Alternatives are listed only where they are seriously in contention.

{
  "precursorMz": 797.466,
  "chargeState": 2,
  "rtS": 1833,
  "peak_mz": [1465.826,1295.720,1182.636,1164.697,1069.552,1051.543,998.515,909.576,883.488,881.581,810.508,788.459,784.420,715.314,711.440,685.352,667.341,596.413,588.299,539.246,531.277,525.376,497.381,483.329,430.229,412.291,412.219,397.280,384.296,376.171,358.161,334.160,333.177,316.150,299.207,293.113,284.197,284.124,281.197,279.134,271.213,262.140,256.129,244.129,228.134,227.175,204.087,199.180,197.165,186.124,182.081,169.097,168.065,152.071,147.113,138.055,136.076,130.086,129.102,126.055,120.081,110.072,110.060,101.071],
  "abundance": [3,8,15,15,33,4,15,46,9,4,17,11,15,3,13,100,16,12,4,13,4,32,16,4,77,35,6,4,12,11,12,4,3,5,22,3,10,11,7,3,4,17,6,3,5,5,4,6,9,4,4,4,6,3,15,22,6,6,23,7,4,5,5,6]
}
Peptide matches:
- KGILIADVVPGTPADK: 0.99
PTMs: none
Intensity explained: 85%
Bond coverage: 15 of 15
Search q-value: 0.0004
Neutral mass: 1592.917 Da
Stretches of unproven order: none
Fragment ions: y7+ (685.352); y4+ (430.229); b9+ (909.576); b4+ (412.291); y11+ (1069.552); b5+ (525.376); y1-H2O+ (129.102); b3+ (299.207); y2+ (262.140); b8+ (810.508); a5+ (497.381); y7-H2O+ (667.341); y12+ (1182.636); y10+ (998.515); y8+ (784.420); y1+ (147.113); b12+ (1164.697); internal PGTPAD (539.246); b7+ (711.440); b6+ (596.413); a4+ (384.296); precursor-H2O++ (788.459); internal PAD (284.124); internal GIL (284.197); y9+ (883.488); y13+ (1295.720); b3-H2O+ (281.197); internal IL-CO (199.180); y4-H2O+ (412.219); y1-NH3+ (130.086); internal PGT (256.129); internal IL (227.175); y3-NH3+ (316.150); a3+ (271.213); b2+ (186.124); y6+ (588.299); y5+ (531.277); a9+ (881.581); internal GILI (397.280); b2-NH3+ (169.097); y11-H2O+ (1051.543); y3+ (333.177); y15+ (1465.826); y2-H2O+ (244.129)

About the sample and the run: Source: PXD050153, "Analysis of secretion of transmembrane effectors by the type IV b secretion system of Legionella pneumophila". The origin of the sample is Legionella pneumophila. The digest was prepared with trypsin. Fragmentation was carried out by HCD, with Q Exactive as the instrument.